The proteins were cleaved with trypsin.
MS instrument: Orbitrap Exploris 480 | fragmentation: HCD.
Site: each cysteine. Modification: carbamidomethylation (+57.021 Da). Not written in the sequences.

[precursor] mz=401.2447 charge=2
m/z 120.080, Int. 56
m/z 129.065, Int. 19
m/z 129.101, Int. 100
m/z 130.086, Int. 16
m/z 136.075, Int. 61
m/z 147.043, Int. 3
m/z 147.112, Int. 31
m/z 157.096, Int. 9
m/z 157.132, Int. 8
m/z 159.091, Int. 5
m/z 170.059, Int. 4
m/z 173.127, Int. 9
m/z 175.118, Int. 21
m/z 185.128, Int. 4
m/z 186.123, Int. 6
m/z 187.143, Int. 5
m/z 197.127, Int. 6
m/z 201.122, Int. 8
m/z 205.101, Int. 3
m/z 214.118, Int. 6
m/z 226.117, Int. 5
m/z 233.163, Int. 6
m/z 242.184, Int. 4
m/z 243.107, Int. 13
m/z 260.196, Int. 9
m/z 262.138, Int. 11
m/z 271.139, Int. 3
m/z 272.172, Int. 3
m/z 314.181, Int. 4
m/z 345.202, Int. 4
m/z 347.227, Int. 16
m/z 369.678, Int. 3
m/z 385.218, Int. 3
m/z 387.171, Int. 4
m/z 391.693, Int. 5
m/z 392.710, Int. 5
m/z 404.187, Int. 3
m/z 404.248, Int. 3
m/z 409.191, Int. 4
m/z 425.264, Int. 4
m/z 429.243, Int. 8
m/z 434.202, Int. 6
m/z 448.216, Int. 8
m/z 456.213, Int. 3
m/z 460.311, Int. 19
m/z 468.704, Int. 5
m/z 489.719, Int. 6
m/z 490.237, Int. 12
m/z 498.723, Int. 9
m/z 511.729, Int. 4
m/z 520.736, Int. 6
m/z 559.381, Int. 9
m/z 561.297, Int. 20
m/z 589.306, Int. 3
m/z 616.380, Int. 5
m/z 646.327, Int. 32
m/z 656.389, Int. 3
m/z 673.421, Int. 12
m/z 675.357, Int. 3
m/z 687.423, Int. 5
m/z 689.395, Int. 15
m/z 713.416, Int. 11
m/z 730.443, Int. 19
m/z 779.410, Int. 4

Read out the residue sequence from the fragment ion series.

Neutral precursor mass: 800.475 Da, from m/z 401.2447 at charge 2+.

y series (read from the C-terminus; start 19.018, water plus a proton):
y1 147.112: +128.094 = K
y2 260.196: +113.084 = L/I
y3 347.227: +87.031 = S
y4 460.311: +113.084 = L/I
y5 559.381: +99.070 = V
y6 673.421: +114.040 = N
y7 730.443: +57.022 = G
From the end of the y ladder to the whole peptide (MH+): 71.04 = A

Beginning at a proton (1.007), read the b ions from the N-terminus:
b ion 129.065: +128.058 = possibly Q, or A + G
b ion 243.107: +114.042 = N

This spectrum was matched to AGNVLSIK, which has a computed mass of 800.476 Da. These steps cannot tell L from I.

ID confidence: 99%
Fragment matches:
| m/z | ion |
|---|---|
| 129.07 | b2 |
| 129.10 | y1-H2O |
| 130.09 | y1-NH3 |
| 147.11 | y1 |
| 242.18 | y2-H2O |
| 243.11 | b3 |
| 260.20 | y2 |
| 271.14 | int(GNV) |
| 347.23 | y3 |
| 460.31 | y4 |
| 559.38 | y5 |
| 656.39 | y6-NH3 |
| 673.42 | y6 |
| 713.42 | y7-NH3 |
| 730.44 | y7 |